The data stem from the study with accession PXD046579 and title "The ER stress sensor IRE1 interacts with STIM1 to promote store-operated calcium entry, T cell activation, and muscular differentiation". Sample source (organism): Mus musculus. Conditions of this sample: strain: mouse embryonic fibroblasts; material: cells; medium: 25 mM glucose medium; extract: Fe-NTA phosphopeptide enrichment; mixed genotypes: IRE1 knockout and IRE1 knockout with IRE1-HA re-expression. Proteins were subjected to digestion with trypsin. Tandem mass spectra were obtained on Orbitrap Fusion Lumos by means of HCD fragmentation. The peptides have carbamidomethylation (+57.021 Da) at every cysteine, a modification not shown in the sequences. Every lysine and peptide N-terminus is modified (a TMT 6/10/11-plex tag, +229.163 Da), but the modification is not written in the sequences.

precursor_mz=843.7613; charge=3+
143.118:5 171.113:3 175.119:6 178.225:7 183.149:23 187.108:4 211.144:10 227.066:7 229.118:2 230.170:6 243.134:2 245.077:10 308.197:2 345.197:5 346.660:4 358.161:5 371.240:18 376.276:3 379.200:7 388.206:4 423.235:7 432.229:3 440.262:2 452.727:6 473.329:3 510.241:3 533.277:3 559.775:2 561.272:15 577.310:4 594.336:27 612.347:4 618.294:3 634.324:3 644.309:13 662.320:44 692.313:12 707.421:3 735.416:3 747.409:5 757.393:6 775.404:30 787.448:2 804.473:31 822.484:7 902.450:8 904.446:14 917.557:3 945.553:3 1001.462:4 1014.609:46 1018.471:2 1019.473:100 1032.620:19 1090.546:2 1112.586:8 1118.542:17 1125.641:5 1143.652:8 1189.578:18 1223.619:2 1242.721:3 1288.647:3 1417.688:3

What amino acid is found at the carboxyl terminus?
Arginine [R].

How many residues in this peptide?
21 residues in total.

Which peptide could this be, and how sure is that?
DSETIEDVAVEPLPLPGS(+79.97)PVR
Confidence in the match: high

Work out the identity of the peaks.
175.119 [y1 +R] | 371.240 [y3 +PV] | 692.313 [y6 +PGS(+79.97)] | 346.660 [y6++] | 902.450 [y8 +PL] | 1112.586 [y10 +PL] | 345.197 [b1 +D] | 432.229 [b2 +S] | 561.272 [b3 +E] | 662.320 [b4 +T] | 775.404 [b5 +I] | 904.446 [b6 +E] | 1019.473 [b7 +D] | 1118.542 [b8 +V] | 1189.578 [b9 +A] | 1288.647 [b10 +V] | 1417.688 [b11 +E] | 440.262 [y4-H3PO4] | 594.336 [y6-H3PO4] | 707.421 [y7-H3PO4] | 804.473 [y8-H3PO4] | 917.557 [y9-H3PO4] | 1014.609 [y10-H3PO4] | 1143.652 [y11-H3PO4] | 1223.619 [y11-H2O] | 1242.721 [y12-H3PO4] | 644.309 [b4-H2O] | 757.393 [b5-H2O] | 1001.462 [b7-H2O] | 533.277 [a3] | 634.324 [a4] | 747.409 [a5] | 1090.546 [a8] | 143.118 [VA-CO internal] | 171.113 [VA internal] | 183.149 [PL-CO internal] | 211.144 [PL internal] | 227.066 [ED-H2O internal] | 229.118 [VE internal] | 243.134 [IE internal] | 245.077 [ED internal] | 308.197 [PLP internal] | 358.161 [IED internal] | 230.170 [tag ion]

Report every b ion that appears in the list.
b1, b2, b3, b4, b5, b6, b7, b8, b9, b10 and b11.

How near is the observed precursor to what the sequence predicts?
Using the theoretical m/z of 843.7611, one obtains an error of +0.3 ppm.